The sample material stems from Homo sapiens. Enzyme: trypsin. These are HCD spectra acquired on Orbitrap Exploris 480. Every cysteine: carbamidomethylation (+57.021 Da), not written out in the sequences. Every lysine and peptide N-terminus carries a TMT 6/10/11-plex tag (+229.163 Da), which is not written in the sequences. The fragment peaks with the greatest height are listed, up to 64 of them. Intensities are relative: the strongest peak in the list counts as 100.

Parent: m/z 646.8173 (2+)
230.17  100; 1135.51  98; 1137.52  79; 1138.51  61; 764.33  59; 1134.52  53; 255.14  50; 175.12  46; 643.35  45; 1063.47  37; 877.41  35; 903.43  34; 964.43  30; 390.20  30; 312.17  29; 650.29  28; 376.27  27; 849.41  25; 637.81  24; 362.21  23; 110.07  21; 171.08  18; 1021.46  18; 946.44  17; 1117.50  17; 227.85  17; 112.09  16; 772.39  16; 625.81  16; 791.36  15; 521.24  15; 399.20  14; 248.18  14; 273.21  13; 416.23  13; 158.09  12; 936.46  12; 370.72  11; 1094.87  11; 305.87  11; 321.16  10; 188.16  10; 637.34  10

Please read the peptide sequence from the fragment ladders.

The precursor's neutral mass is 1291.620 Da, given m/z 646.8173 and charge 2+.

Take water plus a proton (19.018) as the start and read the y series from the C-terminus:
y1 175.12: +156.10 = R
y ion 416.23: +241.11 = a gap of unknown composition
y ion 643.35: +227.12 = a gap that could be A + R, or L/I + N, or Q + V
y ion 772.39: +129.04 = E
y ion 903.43: +131.04 = M
Final y -> MH+: 389.20 = C(+57.02) with the terminal +229.16

b ladder, starting at 1.007 for a proton, read from the N-terminus:
b1 390.20: +389.19 = C(+57.02) with the terminal +229.16
b2 521.24: +131.04 = M
b3 650.29: +129.05 = E
b ion 764.33: +114.04 = perhaps N, or G + G
b ion 877.41: +113.08 = L/I
b ion 964.43: +87.02 = S
b ion 1021.46: +57.03 = G
Between the last b ion and the whole peptide (MH+ - H2O): 253.16 = a gap that could be P + R

Across the two ladders, b 1021.46 to the complement of y 175.12: 97.05 = P

The steps fix CME<114.04>LSGPR, where a mass stands for residues that they leave open. Mass does not tell L from I, so L stands for either.

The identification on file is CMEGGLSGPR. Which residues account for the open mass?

The gap of 114.04 is GG, calculated 114.043.
Calculated mass 1291.622 Da; observed 1291.620 Da.

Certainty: almost certain
Annotation: 112.09 -> imm(R-NH3) | 158.09 -> y1-NH3 | 175.12 -> y1 | 230.17 -> tag ion | 255.14 -> y2-NH3 | 312.17 -> y3-NH3 | 362.21 -> a1 | 390.20 -> b1 | 399.20 -> y4-NH3 | 416.23 -> y4 | 521.24 -> b2 | 637.81 -> p-H2O²⁺ | 643.35 -> y7 | 650.29 -> b3 | 764.33 -> b5 | 772.39 -> y8 | 849.41 -> a6 | 877.41 -> b6 | 903.43 -> y9 | 946.44 -> b7-H2O | 964.43 -> b7 | 1021.46 -> b8